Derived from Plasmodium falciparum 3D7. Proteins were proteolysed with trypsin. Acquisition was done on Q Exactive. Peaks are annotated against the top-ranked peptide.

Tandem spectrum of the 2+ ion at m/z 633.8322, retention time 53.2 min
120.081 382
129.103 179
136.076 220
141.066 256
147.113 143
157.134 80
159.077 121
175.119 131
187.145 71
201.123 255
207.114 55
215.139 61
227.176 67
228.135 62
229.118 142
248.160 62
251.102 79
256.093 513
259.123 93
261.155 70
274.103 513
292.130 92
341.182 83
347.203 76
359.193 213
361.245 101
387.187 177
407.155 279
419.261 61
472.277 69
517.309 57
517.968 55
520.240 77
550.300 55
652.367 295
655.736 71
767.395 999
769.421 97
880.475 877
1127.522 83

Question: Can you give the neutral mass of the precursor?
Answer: From (m/z − 1.00728) × 2 we get 1265.650 Da.

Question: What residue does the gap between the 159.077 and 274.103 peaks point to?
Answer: Observed difference: 115.026. Matching residue: aspartate (D). Residue mass: 115.027.

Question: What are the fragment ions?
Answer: 147.113 is y1 +K; 248.160 is y2 +T; 361.245 is y3 +I; 652.367 is y5 +YQ; 767.395 is y6 +D; 880.475 is y7 +I; 159.077 is b2 +GT; 274.103 is b3 +D; 387.187 is b4 +L; 129.103 is y1-H2O; 472.277 is y4-NH3; 141.066 is b2-H2O; 256.093 is b3-H2O; 359.193 is a4; 187.145 is int. IT-CO; 201.123 is int. DL-CO; 215.139 is int. IT; 227.176 is int. LI; 229.118 is int. DL; 292.130 is int. YQ; 407.155 is int. DYQ; 520.240 is int. IDYQ; 136.076 is immonium Y

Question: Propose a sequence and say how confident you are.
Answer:
1. GTDLIDYQITK (confident, 99%)

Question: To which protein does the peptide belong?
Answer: Duffy binding-like merozoite surface protein (PF3D7_1035700, Q8IJ52), residues 256 to 266.